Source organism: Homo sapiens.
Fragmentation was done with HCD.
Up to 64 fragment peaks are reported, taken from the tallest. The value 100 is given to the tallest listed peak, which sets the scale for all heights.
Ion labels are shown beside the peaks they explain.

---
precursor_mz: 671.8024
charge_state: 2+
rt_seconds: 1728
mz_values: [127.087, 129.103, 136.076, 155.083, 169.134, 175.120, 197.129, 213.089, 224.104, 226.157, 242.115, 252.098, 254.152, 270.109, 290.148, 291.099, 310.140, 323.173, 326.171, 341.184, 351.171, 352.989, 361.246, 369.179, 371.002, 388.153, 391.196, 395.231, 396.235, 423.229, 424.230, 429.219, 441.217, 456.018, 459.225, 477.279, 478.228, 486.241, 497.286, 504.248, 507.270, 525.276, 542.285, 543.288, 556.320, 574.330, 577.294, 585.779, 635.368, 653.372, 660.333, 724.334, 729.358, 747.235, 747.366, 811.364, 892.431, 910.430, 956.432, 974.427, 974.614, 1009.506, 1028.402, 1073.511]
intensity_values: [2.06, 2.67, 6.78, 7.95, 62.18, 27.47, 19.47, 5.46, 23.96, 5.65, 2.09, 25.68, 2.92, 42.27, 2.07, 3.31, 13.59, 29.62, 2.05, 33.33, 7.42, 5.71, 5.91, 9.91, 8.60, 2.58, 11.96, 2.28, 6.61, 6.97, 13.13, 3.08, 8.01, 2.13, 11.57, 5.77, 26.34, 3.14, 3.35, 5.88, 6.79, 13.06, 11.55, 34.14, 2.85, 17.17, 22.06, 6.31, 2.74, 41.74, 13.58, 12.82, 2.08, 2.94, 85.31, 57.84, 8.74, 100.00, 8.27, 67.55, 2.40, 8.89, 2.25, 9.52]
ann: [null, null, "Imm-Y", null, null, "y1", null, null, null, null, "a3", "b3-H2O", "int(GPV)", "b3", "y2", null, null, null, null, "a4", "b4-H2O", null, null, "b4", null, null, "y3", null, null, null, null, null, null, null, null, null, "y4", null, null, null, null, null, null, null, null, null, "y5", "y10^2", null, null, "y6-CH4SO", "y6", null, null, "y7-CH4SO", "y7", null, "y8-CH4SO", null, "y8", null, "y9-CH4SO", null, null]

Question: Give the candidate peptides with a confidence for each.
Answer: DGPVYSM(+15.99)VSTDR (confidence 99%)

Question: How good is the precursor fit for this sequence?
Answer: The theoretical m/z is 671.8008, which gives an error of +2.4 ppm.

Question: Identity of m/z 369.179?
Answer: m/z 369.179 represents b4, namely the first 4 residues (DGPV), charge 1+.